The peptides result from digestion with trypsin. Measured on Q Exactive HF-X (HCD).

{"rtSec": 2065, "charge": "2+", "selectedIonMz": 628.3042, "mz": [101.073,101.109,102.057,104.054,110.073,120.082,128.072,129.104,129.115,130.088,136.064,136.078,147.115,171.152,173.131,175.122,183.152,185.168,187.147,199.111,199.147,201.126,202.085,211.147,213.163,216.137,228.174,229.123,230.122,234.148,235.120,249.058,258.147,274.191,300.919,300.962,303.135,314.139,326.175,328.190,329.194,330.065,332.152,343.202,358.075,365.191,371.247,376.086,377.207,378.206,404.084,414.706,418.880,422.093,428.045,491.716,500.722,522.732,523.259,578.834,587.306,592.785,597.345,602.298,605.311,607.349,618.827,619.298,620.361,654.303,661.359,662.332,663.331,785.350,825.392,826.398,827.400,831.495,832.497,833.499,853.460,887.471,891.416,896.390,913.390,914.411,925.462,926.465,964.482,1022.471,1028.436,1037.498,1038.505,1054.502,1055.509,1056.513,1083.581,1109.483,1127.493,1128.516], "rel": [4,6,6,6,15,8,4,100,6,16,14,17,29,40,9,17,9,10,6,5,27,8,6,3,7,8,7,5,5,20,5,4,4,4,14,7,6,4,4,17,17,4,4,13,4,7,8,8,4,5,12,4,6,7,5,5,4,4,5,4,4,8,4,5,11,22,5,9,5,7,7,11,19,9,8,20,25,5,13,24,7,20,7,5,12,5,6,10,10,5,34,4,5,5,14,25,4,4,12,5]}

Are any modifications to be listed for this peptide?
Yes. On the peptide: deamidation on N3.

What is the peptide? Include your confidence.
KVN[Deamidated]QMMSAMSK - 0.99

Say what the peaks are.
101.073 is imm(Q), 101.109 is a1, 104.054 is imm(M), 129.104 is y1-18, 130.088 is y1-17, 147.115 is y1, 211.147 is b2-17, 216.137 is y2-18, 228.174 is b2, 234.148 is y2, 326.175 is b3-17, 343.202 is b3, 365.191 is y3, 523.259 is y5, 602.298 is b5, 619.298 is precursor-18(2+), 654.303 is y6, 785.350 is y7, 891.416 is b8, 896.390 is y8-17, 913.390 is y8, 1022.471 is b9, 1028.436 is y9, 1109.483 is b10, 1127.493 is y10

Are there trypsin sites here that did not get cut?
Missed sites: 1, after K1.

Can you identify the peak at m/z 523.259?
At m/z 523.259: y5, corresponding to the last 5 residues (SAMSK), charge 1+.

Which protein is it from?
UPF0154 protein CNY62_12735 (CNY62_12735, A0A1D2KTL0, Brochothrix thermosphacta), residues 59 to 69; the same sequence is also encoded elsewhere (other genes: 1).

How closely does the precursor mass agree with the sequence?
Error +13.4 ppm vs. calculated m/z 628.2958.